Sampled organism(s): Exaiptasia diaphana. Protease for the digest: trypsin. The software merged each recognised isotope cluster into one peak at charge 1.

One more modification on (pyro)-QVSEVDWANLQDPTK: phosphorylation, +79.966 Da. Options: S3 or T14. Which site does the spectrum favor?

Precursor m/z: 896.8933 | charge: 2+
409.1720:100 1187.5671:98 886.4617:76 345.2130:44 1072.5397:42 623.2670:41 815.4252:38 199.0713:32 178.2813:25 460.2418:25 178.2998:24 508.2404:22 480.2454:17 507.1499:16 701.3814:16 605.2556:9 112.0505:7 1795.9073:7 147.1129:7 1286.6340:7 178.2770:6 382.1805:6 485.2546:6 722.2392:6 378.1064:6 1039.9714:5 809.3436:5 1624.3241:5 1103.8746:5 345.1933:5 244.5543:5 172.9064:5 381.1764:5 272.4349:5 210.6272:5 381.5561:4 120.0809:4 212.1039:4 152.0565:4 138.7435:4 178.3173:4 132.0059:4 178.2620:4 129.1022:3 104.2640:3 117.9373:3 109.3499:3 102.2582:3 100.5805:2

On the basis of y3 at 345.2130, y8 at 886.4617 and y10 at 1187.5671, the site that fits is S3, not T14. The modification is located at S3, i.e. (pyro)-QVS(ph)EVDWANLQDPTK.

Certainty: confident
Interpreted peaks: 147.11 y1, 345.21 y3, 460.24 y4, 701.38 y6, 815.43 y7, 886.46 y8, 1072.54 y9, 1187.57 y10, 1286.63 y11, 378.11 b3, 507.15 b4, 129.10 y1-18, 409.17 b4-98, 508.24 b5-98, 623.27 b6-98, 809.34 b7-98